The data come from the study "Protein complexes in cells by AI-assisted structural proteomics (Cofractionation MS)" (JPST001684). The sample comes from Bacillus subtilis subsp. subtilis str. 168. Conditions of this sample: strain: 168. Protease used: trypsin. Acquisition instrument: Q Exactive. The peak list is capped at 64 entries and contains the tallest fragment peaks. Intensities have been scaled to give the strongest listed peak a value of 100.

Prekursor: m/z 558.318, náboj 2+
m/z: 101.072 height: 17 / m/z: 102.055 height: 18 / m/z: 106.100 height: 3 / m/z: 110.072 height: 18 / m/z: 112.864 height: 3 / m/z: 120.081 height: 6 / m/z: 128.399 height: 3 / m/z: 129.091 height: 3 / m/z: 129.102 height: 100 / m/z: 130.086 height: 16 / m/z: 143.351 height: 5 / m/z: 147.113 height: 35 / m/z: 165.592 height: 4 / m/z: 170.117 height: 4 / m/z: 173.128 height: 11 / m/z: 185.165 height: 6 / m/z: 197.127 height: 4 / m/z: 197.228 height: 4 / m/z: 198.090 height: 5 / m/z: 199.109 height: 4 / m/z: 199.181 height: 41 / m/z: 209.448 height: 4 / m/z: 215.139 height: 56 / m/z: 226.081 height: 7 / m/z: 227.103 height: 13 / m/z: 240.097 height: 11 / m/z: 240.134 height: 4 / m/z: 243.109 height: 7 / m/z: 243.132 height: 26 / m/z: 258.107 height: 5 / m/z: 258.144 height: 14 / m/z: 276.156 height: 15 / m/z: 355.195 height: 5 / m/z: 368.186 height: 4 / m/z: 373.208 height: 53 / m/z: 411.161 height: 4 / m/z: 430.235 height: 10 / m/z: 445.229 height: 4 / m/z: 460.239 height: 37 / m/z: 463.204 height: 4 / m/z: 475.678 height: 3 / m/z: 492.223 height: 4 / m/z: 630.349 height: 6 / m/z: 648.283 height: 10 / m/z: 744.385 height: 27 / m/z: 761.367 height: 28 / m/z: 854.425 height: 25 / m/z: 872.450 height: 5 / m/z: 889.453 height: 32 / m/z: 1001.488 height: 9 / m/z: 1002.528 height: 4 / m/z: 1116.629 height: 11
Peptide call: ILKLENEEK
Match confidence: confident
Alternative assignments: -
PTMs: none; Formula: C49H86N12O17; Monoisotopic mass: 1114.6234 Da; Cleavages seen: 6 of 8; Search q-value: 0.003; Organism: Bacillus subtilis; Neutral mass: 1114.621 Da; Order not shown by the fragments: E5-E7
Peaks accounted for:
147.113  y(1) +K
276.156  y(2) +E
648.283  y(5) +ENE
761.367  y(6) +L
889.453  y(7) +K
445.229  y(7)++
1002.528  y(8) +L
129.102  y(1)-H2O
130.086  y(1)-NH3
258.144  y(2)-H2O
872.450  y(7)-NH3
199.181  a(2)
102.055  imm. E